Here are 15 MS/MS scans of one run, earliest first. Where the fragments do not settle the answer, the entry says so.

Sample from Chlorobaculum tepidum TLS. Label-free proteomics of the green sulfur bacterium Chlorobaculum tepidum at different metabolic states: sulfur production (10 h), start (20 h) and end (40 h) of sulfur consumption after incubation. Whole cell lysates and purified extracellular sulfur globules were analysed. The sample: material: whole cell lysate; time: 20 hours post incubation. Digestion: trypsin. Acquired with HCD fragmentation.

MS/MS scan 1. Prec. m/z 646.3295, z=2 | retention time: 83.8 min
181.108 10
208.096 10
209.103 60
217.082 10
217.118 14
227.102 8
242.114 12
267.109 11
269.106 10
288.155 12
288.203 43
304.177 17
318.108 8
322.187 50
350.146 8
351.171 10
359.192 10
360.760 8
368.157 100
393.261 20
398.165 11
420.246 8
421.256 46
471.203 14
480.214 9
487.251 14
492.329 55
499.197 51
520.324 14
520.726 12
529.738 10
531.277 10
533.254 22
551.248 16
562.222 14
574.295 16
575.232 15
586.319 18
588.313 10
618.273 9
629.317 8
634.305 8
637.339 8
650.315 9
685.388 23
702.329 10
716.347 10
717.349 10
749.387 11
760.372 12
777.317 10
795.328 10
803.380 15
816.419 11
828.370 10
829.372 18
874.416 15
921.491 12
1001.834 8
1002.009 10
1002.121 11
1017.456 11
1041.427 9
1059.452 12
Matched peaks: y2 +LR 288.203, y6 588.313, y7 +E 717.349, y8 +V 816.419, b5 574.295
Best hit: IDM[Oxidation]VVEGAGDLR selected as M+1
ID confidence: very low, 25%
Alternatives: another sequence or form [moderate, 75%]
Measured neutral mass: 1290.644 Da (M+1 peak)

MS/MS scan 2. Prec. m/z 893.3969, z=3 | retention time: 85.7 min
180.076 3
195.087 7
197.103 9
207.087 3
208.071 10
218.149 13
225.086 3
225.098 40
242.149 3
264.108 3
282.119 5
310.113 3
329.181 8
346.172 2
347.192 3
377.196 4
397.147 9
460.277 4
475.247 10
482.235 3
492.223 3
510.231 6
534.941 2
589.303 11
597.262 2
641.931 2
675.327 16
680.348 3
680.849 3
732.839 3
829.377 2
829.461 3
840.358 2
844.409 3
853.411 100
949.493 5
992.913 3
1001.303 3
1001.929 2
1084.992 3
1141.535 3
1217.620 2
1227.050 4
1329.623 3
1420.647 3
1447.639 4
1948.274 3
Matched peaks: y2 +AK 218.149, y3 +E 347.192, y4 +L 460.277, y10 1217.620, y12++ +AA 680.348, y19++ 1084.992, y20++ +L 1141.535, b2 +SH 225.098, b3 +G 282.119, b4 +D 397.147, b5 +L 510.231, b6 +S 597.262, y3-H2O 329.181, b2-H2O 207.087, b3-H2O 264.108, b5-H2O 492.223, a2 197.103, a5 482.235, HGD internal 310.113, y12++ 13C 680.849
Best hit: SHGDLSEN[Deamidated]AEYDAAREEQSQLEAK
ID confidence: low, 45%
Alternatives: SHGDLSENAEYDAAREEQSQ[Deamidated]LEAK [very low, 20%]; SHGDLSENAEYDAAREEQSQLEAK selected as M+1 [very low, 10%]; another sequence or form [very low, 25%]
Measured neutral mass: 2677.169 Da

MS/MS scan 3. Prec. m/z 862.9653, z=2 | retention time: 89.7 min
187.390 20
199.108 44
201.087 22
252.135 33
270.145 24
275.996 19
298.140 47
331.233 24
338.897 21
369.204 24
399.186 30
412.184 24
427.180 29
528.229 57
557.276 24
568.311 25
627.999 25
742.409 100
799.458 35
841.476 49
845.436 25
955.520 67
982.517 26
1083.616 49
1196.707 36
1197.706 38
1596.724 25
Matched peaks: y3 +ALK 331.233, y7 742.409, y8 +V 841.476, y9 +N 955.520, y10 +K 1083.616, y11 +L 1196.707, b2 +TP 199.108, b3 +A 270.145, b4 +E 399.186, b5 +E 528.229, b9 982.517, b3-H2O 252.135, AE internal 201.087, PAE internal 298.140, GPEQ internal 412.184, PAEE internal 427.180, y11 13C 1197.706
Best hit: TPAEELKNVGPEQALK selected as M+1
ID confidence: very high, 99%
Mods: none | Calculated mass: 1722.9152 Da | Share of listed intensity explained: 74% | From protein: 1-deoxy-D-xylulose 5-phosphate reductoisomerase (dxr, Q8KG43) | Location: 181-196 | Measured neutral mass: 1723.916 Da (M+1 peak)

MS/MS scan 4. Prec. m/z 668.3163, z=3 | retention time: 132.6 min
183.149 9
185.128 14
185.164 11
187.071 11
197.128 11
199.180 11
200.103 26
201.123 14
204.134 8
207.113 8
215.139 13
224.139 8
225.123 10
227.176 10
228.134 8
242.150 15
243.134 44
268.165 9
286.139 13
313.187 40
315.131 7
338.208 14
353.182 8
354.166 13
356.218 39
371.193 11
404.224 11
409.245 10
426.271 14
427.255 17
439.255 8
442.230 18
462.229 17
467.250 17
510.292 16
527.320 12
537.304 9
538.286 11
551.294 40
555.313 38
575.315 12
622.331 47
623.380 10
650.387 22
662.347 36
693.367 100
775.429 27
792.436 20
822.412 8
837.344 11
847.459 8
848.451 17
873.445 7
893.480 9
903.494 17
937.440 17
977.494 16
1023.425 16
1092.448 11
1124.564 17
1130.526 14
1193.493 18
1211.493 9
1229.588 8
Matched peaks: y3 +QTR 404.224, y4 +F 551.294, y5 +A 622.331, y6 +A 693.367, y7 +V 792.436, y8 +T 893.480, b7 837.344, b8 +W 1023.425, b10 +ST 1211.493, b9-H2O 1092.448, b10-H2O 1193.493, VAA internal 242.150
Best hit: KMFEEN[Deamidated]GWSTVAAFQTR
ID confidence: high, 90%
Mods: deamidation on N6 | Calculated mass: 2001.9255 Da | Error: +0.8 ppm | Share of listed intensity explained: 28% | From protein: Sulfate adenylyltransferase (sat, Q8KE30) | Location: 184-200 | Measured neutral mass: 2001.927 Da

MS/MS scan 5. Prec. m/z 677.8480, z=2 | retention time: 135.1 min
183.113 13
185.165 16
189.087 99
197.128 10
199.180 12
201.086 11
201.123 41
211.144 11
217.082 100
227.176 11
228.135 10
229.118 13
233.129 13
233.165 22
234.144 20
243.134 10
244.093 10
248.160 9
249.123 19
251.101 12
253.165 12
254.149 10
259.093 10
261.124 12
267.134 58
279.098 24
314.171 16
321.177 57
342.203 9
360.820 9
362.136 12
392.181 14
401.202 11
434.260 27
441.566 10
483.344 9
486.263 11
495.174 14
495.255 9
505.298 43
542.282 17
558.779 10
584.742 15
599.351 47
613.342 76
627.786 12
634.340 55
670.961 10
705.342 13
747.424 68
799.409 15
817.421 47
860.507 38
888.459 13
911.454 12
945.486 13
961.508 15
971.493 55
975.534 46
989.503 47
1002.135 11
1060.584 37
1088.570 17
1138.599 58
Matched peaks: y2 +SK 234.144, y3 +S 321.177, y4 +I 434.260, y5 +A 505.298, y6 +E 634.340, y7 +L 747.424, y8 +L 860.507, y9 +D 975.534, y10 +Y 1138.599, b2 +SE 217.082, b4 +YD 495.174, b3-H2O 362.136, a2 189.087, IS-H2O internal 183.113, LL-CO internal 199.180, EA internal 201.086, IS internal 201.123, LL internal 227.176, DL internal 229.118, LE internal 243.134, YD-CO internal 251.101, YD internal 279.098, LEA internal 314.171, DLL internal 342.203, YDL internal 392.181, EAIS internal 401.202
Best hit: SEYDLLEAISSK
ID confidence: high, 90%
Mods: none | Calculated mass: 1353.6664 Da | Error: +11.1 ppm | Share of listed intensity explained: 53% | From protein: Trigger factor (tig, Q8KB57) | Location: 277-288 | Measured neutral mass: 1353.681 Da

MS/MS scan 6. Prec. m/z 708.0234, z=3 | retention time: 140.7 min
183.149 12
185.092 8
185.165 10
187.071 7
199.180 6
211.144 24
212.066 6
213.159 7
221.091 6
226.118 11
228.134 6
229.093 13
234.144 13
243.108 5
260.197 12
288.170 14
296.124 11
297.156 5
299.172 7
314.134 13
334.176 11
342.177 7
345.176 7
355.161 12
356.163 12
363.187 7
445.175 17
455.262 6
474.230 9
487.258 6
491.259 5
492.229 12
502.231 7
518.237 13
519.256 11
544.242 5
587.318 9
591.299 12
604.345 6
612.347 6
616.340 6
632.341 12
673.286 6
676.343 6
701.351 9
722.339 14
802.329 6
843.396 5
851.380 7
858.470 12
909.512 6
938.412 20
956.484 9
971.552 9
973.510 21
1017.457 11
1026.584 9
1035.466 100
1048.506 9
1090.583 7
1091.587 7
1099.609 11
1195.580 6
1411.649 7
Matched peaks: y2 +SK 234.144, y3 +E 363.187, y4 +E 492.229, y5 +V 591.299, y6 +M 722.339, y7 +E 851.380, y8 +S 938.412, y9 +P 1035.466, y9++ 518.237, b3 +IGQ 299.172, b5 +GY 519.256, b6 +L 632.341, b9 +INN 973.510, y3-H2O 345.176, y9-H2O 1017.457, b5-NH3 502.231, b9-NH3 956.484, a5 491.259, a6 604.345, LP-CO internal 183.149, PS internal 185.092, LP internal 211.144, GY internal 221.091, IN internal 228.134, NN internal 229.093, GQG internal 243.108, PSE-H2O internal 296.124, PSE internal 314.134, GYL internal 334.176, INN internal 342.177, PSEM internal 445.175, LINN internal 455.262, PSEMV internal 544.242, PSEMVE internal 673.286
Best hit: IGQGYLINNLPSEMVEESK selected as M+1
ID confidence: very high, 99%
Mods: none | Calculated mass: 2120.0460 Da | Share of listed intensity explained: 64% | From protein: Bacteriochlorophyll synthase, 23 kDa subunit (bchJ, H2VFJ8) | Location: 36-54 | Measured neutral mass: 2121.048 Da (M+1 peak)

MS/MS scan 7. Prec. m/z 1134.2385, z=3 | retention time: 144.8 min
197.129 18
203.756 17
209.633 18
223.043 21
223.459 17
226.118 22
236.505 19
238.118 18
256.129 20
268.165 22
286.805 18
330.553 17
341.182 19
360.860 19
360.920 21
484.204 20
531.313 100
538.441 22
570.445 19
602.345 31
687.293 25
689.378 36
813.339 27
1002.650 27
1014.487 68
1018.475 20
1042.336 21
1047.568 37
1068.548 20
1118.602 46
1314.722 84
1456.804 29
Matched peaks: y5 531.313, y6 +A 602.345, y7 +S 689.378, y11 1047.568, y12 +A 1118.602, y14 +PV 1314.722, y16 +AA 1456.804, b10 1014.487, b8-NH3 813.339, PV internal 197.129, PSA-H2O internal 238.118, PSA internal 256.129, APV internal 268.165, PDGVD internal 484.204
Best hit: QFAPDGVDALPSAGSSAESGVAAPVASSALSAPLSSK selected as M+1
ID confidence: low, 60%
Alternatives: another sequence or form [low, 40%]
Measured neutral mass: 3399.694 Da (M+1 peak)

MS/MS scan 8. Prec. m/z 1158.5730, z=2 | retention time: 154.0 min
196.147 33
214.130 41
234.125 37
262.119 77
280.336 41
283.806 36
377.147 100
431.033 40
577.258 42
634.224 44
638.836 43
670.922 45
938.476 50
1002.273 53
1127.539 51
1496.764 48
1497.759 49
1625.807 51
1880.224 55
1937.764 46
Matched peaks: y9 1127.539, y12 +LQQ 1496.764, y13 +E 1625.807, b2 +NF 262.119, b3 +D 377.147, b5 +LS 577.258, a2 234.125, y12 13C 1497.759
Best hit: NFDLSIELQQNELQDMIHK selected as M+1
ID confidence: high, 90%
Mods: none | Calculated mass: 2314.1263 Da | Share of listed intensity explained: 46% | From protein: Beta sliding clamp (dnaN, Q8KGG7) | Location: 126-144 | Measured neutral mass: 2315.131 Da (M+1 peak)

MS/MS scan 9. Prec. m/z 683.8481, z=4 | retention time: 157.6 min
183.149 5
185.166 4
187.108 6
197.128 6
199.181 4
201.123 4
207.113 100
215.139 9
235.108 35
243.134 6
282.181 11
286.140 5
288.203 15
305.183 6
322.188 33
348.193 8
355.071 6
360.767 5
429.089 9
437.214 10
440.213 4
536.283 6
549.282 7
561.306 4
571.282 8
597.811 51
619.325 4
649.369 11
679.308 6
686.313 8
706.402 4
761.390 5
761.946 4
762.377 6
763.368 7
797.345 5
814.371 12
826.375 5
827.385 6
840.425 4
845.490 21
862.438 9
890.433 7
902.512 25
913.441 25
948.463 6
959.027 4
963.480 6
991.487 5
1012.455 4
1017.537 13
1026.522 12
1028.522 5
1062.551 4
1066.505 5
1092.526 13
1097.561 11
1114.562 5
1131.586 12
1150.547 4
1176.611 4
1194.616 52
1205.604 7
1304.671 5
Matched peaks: y3 +TGK 305.183, y5 +HE 571.282, y6 +D 686.313, y7 +Q 814.371, y8 +V 913.441, y9 +I 1026.522, y10 +A 1097.561, y10++ 549.282, y11 +P 1194.616, y11++ 597.811, y19++ 1028.522, b2 +SF 235.108, b3 +L 348.193, y2-NH3 187.108, y7-NH3 797.345, y11-H2O 1176.611, b22-H2O++ 1205.604, a2 207.113, VP internal 197.128, TV internal 201.123, LE-CO internal 215.139, LE internal 243.134, PAI internal 282.181, N[Deamidated]GL internal 286.140
Best hit: SFLETVKFDSN[Deamidated]GLVPAIVQDHETGK
ID confidence: high, 90%
Mods: deamidation on N11 | Calculated mass: 2731.3705 Da | Error: -2.6 ppm | Share of listed intensity explained: 56% | From protein: Phosphoribosyl-AMP cyclohydrolase (hisI, Q8KF68) | Location: 10-34 | Measured neutral mass: 2731.363 Da

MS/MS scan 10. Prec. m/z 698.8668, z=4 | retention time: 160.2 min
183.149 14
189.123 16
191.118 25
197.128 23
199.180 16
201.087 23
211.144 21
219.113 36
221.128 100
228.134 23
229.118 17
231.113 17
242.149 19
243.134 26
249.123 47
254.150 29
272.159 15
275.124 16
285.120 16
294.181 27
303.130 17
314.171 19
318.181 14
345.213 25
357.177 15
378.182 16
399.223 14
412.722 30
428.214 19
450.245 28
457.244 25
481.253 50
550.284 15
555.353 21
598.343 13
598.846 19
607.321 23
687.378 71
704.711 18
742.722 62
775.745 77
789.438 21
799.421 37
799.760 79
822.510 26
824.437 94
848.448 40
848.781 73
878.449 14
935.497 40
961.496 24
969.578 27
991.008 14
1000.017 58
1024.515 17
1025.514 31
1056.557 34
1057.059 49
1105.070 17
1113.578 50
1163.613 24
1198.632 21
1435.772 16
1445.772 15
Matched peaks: y6 687.378, y7 +H 824.437, y7++ 412.722, y8 +H 961.496, y8++ 481.253, y13++ 789.438, y15++ +YE 935.497, y16++ +E 1000.017, y17++ +L 1056.557, y17+++ 704.711, y18++ +N 1113.578, y18+++ 742.722, y19+++ +V 775.745, y20++ +A 1198.632, y20+++ 799.421, y21+++ +F 848.448, b2 +FT 249.123, y16-H2O++ 991.008, y18-NH3++ 1105.070, b2-H2O 231.113, b3-H2O 378.182, a2 221.128, PI-CO internal 183.149, FA-CO internal 191.118, PI internal 211.144, FA internal 219.113, NL internal 228.134, QL internal 242.149, LE internal 243.134, HH internal 275.124, SSQ-H2O internal 285.120, SSQ internal 303.130, FAV internal 318.181, NLE internal 357.177, PIIHH internal 598.343, y20+++ 13C 799.760, y21+++ 13C 848.781, y17++ 13C 1057.059
Best hit: FTFAVNLEYERPIIHHHSSQLPR selected as M+1
ID confidence: very high, 99%
Mods: none | Calculated mass: 2790.4354 Da | Share of listed intensity explained: 72% | From protein: Calcium/calmodulin-dependent protein kinase II association-domain domain-containing protein (CT1354, Q8KCQ9) | Location: 113-135 | Measured neutral mass: 2791.438 Da (M+1 peak)

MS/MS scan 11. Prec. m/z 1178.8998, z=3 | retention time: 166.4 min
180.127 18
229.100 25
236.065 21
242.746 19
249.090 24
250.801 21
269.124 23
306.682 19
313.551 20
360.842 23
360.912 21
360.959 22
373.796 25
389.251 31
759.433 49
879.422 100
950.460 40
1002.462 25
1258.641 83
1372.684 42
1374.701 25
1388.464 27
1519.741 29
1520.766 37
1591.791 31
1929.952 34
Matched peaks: y3 +TIR 389.251, y7 759.433, y11 1258.641, y12 +N 1372.684, y13 +F 1519.741, y18 1929.952, b2 +M[Oxidation]T 249.090, y16-H2O++ 879.422, PM internal 229.100, PGN internal 269.124
Best hit: M[Oxidation]TGLSQSQASPMQIQPGNAAFNPWTDAALDTIR selected as M+1
ID confidence: low, 50%
Alternatives: MTGLSQSQASPM[Oxidation]QIQPGNAAFNPWTDAALDTIR selected as M+1 [very low, 10%]; another sequence or form [low, 40%]
The site of the modification is ambiguous.
Measured neutral mass: 3533.678 Da (M+1 peak)

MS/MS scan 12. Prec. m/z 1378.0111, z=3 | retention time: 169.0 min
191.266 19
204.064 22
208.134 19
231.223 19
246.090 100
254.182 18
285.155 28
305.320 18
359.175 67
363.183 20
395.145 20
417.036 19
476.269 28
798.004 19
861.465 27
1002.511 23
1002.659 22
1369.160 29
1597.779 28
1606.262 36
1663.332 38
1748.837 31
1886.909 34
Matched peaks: y3 +TDK 363.183, y4 +I 476.269, y8 861.465, y28++ 1606.262, y31++ +GN[Deamidated]L 1748.837, y33++ +YI 1886.909, b2 +MN 246.090, b3 +I 359.175, y28-NH3++ 1597.779, GQV internal 285.155
Best hit: MNIYIGN[Deamidated]LPYSVTDEDLRDKFSEFGQVHSANIITDK selected as M+1
ID confidence: low, 50%
Alternatives: MNIYIGNLPYSVTDEDLRDKFSEFGQVHSANIITDK selected as M+2 [very low, 10%]; another sequence or form [low, 40%]
The 1 Da shift has two readings: isotope or deamidation.
Measured neutral mass: 4131.011 Da (M+1 peak)

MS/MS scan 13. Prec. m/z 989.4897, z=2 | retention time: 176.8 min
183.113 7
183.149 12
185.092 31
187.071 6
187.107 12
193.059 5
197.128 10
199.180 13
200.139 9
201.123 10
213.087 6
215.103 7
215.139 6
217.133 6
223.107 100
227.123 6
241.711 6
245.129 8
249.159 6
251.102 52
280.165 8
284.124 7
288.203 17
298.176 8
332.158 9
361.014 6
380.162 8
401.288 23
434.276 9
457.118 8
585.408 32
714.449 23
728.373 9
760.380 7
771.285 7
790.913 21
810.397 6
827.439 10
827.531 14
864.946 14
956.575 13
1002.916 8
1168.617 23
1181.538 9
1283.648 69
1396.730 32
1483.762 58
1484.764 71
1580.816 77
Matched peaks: y2 +IR 288.203, y3 +L 401.288, y5 +AI 585.408, y6 +E 714.449, y7 +L 827.531, y8 +E 956.575, y10 +D[Dehydrated]D 1168.617, y11 +D 1283.648, y12 +I 1396.730, y13 +S 1483.762, y14 +P 1580.816, y14++ 790.913, b2 +SY 251.102, b3-H2O 380.162, a2 223.107, SI-H2O internal 183.113, PS internal 185.092, SI internal 201.123, FP-CO internal 217.133, FP internal 245.129, PSI-H2O internal 280.165, PSI internal 298.176, FPS internal 332.158, DD[Dehydrated]DE internal 457.118, y13 13C 1484.764
Best hit: SYFPSIDD[Dehydrated]DELEAILIR
ID confidence: low, 45%
Alternatives: SYFPSIDDD[Dehydrated]ELEAILIR [low, 40%]
The site of the modification is ambiguous.
From protein: ATP phosphoribosyltransferase (hisG, Q8KB10) | Location: 37-53 | Measured neutral mass: 1976.965 Da

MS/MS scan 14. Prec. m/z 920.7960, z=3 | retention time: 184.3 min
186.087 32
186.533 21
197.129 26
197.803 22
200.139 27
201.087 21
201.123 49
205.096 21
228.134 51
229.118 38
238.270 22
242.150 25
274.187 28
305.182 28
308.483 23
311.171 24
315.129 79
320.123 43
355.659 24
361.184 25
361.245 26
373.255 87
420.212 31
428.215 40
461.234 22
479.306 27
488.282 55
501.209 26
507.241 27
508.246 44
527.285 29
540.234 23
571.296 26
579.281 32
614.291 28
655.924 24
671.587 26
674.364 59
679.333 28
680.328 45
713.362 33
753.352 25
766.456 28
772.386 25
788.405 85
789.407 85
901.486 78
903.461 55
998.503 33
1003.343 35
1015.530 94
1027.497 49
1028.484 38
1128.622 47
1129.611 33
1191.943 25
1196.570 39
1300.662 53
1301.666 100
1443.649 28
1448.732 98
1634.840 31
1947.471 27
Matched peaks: y2 +VR 274.187, y3 +V 373.255, y4 +D 488.282, y5 +W 674.364, y6 +N 788.405, y7 +L 901.486, y8 +N 1015.530, y9 +L 1128.622, y11 +GD 1300.662, b5 527.285, b6 +W 713.362, b9 +GQE 1027.497, y8-NH3 998.503, b7-NH3 753.352, b11-NH3 1196.570, AEN internal 315.129, FGD internal 320.123, AENL internal 428.215, WGQE internal 501.209, y6 13C 789.407, y11 13C 1301.666
Best hit: VAENLWGQEVSVFGDLNLNWDVVR selected as M+1
ID confidence: low, 60%
Alternatives: another sequence or form [low, 40%]
Measured neutral mass: 2759.366 Da (M+1 peak)

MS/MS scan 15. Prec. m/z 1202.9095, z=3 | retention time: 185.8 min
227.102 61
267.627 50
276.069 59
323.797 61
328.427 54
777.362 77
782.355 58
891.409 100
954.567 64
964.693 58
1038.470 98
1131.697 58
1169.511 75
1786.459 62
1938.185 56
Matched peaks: y7 777.362, y8 +N 891.409, y9 +F 1038.470, y10 +M 1169.511
Best hit: FPEAQELM[Oxidation]DKADSILGFSITNIMFNGSEDELK selected as M+1
ID confidence: low, 55%
Alternatives: another sequence or form [low, 45%]
Measured neutral mass: 3605.707 Da (M+1 peak)